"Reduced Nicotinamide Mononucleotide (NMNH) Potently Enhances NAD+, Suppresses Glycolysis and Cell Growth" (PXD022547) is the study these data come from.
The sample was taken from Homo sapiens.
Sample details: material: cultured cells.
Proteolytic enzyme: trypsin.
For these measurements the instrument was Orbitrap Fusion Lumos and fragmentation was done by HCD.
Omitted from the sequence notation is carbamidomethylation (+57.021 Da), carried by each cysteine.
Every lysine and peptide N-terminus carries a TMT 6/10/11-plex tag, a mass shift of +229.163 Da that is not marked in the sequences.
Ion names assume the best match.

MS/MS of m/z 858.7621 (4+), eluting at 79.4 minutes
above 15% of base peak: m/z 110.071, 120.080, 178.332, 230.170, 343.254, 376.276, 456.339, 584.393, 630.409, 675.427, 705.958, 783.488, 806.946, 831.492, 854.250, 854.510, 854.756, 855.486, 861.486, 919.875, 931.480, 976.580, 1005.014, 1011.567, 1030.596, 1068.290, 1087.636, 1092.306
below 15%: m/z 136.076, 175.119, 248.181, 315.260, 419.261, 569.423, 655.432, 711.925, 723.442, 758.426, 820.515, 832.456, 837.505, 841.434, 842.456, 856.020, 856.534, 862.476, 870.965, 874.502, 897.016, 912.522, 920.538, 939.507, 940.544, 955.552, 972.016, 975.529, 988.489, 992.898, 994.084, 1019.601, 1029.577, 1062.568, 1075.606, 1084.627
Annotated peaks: y1 +K at 376.28, y4 +GLE at 675.43, y7^2+ +NLK at 630.41, y9^2+ +AD at 723.44, y11^2+ +FE at 861.49, y12^2+ +A at 897.02, y14^2+ +TQ at 1011.57, y16^3+ +LK at 831.49, y17^3+ +E at 874.50, y18^3+ +N at 912.52, y20^3+ +LQ at 992.90, y21^3+ +L at 1030.60, b1 +L at 343.25, b2 +L at 456.34, b3 +L at 569.42, b8^2+ at 705.96, b10^2+ +TQ at 820.52, b11^2+ +A at 856.02, b13^2+ +FE at 994.08, b18^3+ at 919.88, b20^3+ +GL at 976.58, b21^3+ +E at 1019.60, a1 at 315.26, precursor-H2O^4+ at 854.25, precursor-NH3^4+ at 854.51, imm. F at 120.08, cleaved tag at 230.17, precursor-NH3^4+ isotope at 854.76
Top candidate: LLLQNELKTQAFEADNLKGLEK [99%]
Modified residues: only the fixed ones; Elemental formula: C144[13C]16H267N33[15N]4O44; Theoretical neutral mass: 3431.0211 Da; Cleavages seen: 14 of 21; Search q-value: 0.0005; Protein match: Rho-associated protein kinase 1 (ROCK1, Q13464); Organism: Homo sapiens; Order taken from the database: L7-K8, T9-Q10, F12-E13, A14-D15, N16-K18, G19-L20